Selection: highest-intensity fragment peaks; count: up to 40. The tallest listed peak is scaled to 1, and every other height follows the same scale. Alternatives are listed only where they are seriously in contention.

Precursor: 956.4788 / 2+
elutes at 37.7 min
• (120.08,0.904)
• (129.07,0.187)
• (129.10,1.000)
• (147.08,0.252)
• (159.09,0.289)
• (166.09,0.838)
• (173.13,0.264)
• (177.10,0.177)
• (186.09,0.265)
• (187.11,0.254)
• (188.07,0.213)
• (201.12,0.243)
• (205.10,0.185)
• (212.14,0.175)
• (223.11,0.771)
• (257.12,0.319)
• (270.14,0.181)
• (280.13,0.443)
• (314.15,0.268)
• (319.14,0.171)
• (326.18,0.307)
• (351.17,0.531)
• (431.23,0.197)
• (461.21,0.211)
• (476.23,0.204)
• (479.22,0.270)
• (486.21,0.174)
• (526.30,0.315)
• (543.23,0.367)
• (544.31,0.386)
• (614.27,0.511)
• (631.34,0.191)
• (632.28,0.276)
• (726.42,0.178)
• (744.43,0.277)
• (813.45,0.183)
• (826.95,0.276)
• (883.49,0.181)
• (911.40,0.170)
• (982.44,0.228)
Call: GGTKSISISVAGGGGGFGAAGGF 99%
Mods: none | Formula: C83H130N24O28 | Monoisotopic mass: 1910.9486 Da | Precursor error: -2.9 ppm | Matched intensity: 63% | Bond coverage: 11 of 22 | Protein match: Keratin, type II cytoskeletal 2 epidermal (KRT2, P35908) | Location: 67-89 | Taxon: Homo sapiens
Interpreted peaks: 120.08 [immonium F] | 129.07 [internal AG] | 166.09 [y1] | 173.13 [internal SI-CO] | 186.09 [internal AGG] | 187.11 [internal SV] | 201.12 [internal SI] | 205.10 [y2-H2O] | 223.11 [y2] | 257.12 [internal GAAG] | 280.13 [y3] | 319.14 [internal GGGF] | 326.18 [b4-H2O] | 351.17 [y4] | 431.23 [b5] | 479.22 [y6] | 526.30 [b6-H2O] | 544.31 [b6] | 631.34 [b7] | 726.42 [b8-H2O] | 744.43 [b8] | 813.45 [b9-H2O] | 911.40 [y12] | 982.44 [y13]

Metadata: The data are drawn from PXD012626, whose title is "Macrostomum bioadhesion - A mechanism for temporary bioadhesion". Biological source: Macrostomum lignano. Sample conditions: strain: DV1; material: adhesive footprints. Digestion protease: chymotrypsin. Acquired on Q Exactive with HCD.